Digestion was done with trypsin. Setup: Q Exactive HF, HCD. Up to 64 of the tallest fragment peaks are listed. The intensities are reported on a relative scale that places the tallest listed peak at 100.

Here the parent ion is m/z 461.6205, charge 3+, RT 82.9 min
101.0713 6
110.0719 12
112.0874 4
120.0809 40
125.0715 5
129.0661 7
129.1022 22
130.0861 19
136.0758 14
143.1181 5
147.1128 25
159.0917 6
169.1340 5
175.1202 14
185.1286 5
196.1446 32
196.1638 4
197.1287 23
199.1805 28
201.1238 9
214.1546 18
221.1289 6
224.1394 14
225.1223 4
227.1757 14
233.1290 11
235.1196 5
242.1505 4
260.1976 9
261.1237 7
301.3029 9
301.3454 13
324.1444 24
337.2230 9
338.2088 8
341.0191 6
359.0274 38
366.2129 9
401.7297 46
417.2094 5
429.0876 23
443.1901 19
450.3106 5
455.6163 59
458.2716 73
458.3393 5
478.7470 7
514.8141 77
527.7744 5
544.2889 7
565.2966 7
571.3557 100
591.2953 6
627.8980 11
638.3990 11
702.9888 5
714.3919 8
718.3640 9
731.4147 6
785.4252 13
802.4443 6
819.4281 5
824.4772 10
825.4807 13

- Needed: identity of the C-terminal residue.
  R, arginine.

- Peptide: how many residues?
  Residues: 12.

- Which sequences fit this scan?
  QLLLIAGLTRER, probability 0.99

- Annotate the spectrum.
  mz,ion
571.36,y10 2+
514.81,y9 2+
458.27,y8 2+
455.62,prec-H2O 3+
401.73,y7 2+
199.18,int(LL-CO)
214.15,a2
175.12,y1
227.18,int(LL)
224.14,b2-H2O
785.43,y7-NH3
627.90,y11 2+
366.21,y6 2+
337.22,b3-H2O
714.39,y6-NH3
338.21,b3-NH3
544.29,y4-NH3
129.07,int(AG)
101.07,a1
731.41,y6
185.13,int(IA)
450.31,b4-H2O
242.15,b2
225.12,b2-NH3
112.09,immonium R-NH3

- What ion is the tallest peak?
  That peak, m/z 571.3557, is y10 2+: the last 10 residues (LLIAGLTRER), charge 2+.

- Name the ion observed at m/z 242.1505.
  Ion: b2. m/z: 242.1505. Corresponds to the first 2 residues (QL), charge 1+.

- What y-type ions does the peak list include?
  y1, y6, y7, y8, y9, y10 and y11.